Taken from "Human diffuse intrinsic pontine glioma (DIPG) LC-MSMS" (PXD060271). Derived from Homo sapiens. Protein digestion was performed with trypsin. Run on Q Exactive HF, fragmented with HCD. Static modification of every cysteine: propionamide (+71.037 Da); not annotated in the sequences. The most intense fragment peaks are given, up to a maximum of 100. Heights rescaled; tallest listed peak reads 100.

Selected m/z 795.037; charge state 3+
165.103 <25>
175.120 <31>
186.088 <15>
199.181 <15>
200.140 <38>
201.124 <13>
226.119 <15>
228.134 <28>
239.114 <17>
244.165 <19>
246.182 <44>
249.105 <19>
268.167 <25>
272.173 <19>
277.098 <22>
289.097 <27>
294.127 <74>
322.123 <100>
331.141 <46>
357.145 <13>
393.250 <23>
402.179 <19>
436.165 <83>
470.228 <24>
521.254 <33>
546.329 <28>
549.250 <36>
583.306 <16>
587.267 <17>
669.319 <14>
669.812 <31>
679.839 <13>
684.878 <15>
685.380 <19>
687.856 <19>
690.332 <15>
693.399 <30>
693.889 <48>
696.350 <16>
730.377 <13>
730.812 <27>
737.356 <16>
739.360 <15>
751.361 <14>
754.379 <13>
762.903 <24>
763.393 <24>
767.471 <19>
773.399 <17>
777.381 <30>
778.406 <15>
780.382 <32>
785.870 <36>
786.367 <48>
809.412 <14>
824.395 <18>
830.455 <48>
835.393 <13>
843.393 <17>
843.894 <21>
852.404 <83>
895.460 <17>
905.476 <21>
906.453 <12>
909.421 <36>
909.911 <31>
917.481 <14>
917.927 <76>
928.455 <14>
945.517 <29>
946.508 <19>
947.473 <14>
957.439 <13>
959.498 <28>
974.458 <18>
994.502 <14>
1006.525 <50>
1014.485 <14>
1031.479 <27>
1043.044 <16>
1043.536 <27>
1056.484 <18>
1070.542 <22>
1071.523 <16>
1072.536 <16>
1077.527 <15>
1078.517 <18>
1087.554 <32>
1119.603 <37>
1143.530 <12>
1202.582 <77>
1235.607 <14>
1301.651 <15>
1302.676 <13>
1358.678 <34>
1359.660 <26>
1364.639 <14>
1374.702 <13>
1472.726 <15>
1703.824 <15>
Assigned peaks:
y2 +VK 246.182
y5 +SNV 546.329
y6 +F 693.399
y7 +H 830.455
y8 +E 959.498
y9 +Q 1087.554
y10 +D 1202.582
y11 +V 1301.651
y12 +G 1358.678
y12++ 679.839
y13 +N 1472.726
y14++ +S 780.382
y16++ +GS 852.404
y17++ +M 917.927
y18++ +I 974.458
y19++ +N 1031.479
b2 +FC 322.123
b3 +N 436.165
b4 +I 549.250
y9-NH3 1070.542
y16-H2O++ 843.393
y16-NH3++ 843.894
y17-NH3++ 909.421
a2 294.127
a4 521.254
internal CNI 402.179
Interpretation: FCNIMGSSNGVDQEHFSNVVK
Certainty: 0.99
Competing matches: none in contention
Formula: C101H155N29O34S2 | Calculated mass: 2382.0733 Da | Explained intensity: 41% | Cleavages seen: 15 of 20 | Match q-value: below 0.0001 | Measured neutral mass: 2382.089 Da | Stretches of unproven order: F1-C2, G6-S7, S17-V19, V20-K21